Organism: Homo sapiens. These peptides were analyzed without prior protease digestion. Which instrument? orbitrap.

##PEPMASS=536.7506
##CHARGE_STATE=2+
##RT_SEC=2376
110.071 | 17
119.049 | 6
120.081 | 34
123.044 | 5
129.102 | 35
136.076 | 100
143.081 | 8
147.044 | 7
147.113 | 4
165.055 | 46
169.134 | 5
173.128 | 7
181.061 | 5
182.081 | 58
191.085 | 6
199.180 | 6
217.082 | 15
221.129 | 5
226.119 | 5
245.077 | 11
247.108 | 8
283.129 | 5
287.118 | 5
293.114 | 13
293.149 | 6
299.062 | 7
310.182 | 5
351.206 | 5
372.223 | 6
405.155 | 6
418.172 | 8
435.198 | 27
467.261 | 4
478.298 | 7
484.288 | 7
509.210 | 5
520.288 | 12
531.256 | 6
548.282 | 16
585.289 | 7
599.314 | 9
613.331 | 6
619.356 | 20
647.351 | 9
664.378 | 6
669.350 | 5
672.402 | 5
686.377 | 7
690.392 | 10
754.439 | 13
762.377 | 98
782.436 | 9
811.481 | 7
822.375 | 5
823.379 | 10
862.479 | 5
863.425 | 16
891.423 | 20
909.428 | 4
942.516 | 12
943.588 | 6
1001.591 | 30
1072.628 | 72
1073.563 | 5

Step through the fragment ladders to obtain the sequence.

The neutral mass calculated from the precursor m/z 536.7506 and charge 2+ is 1071.487 Da.

b series, N-terminal residue first, counted from a proton (1.007):
b? 435.198: +434.191 = a gap, not read here
b? 548.282: +113.084 = L/I
b? 647.351: +99.069 = V
b? 762.377: +115.026 = D
b? 891.423: +129.046 = E
Final b -> MH+ less water: 163.06 = Y

Combined: <434.191>LVDEY. These steps give only the mass of each gap. L = Leu or Ile.

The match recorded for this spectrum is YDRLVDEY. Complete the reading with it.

YDR weighs 434.191, for the gap of 434.191.
Its calculated mass is 1071.487 Da, and the precursor gives 1071.487.

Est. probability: 99%
Fragment annotation:
ion	m/z
Y immonium	136.076
y1	182.081
y2-H2O	293.114
b3-NH3	418.172
b3	435.198
int DRLV	484.288
a4	520.288
b4-NH3	531.256
b4	548.282
a5	619.356
b5	647.351
b6	762.377
a7	863.425
b7	891.423
y7	909.428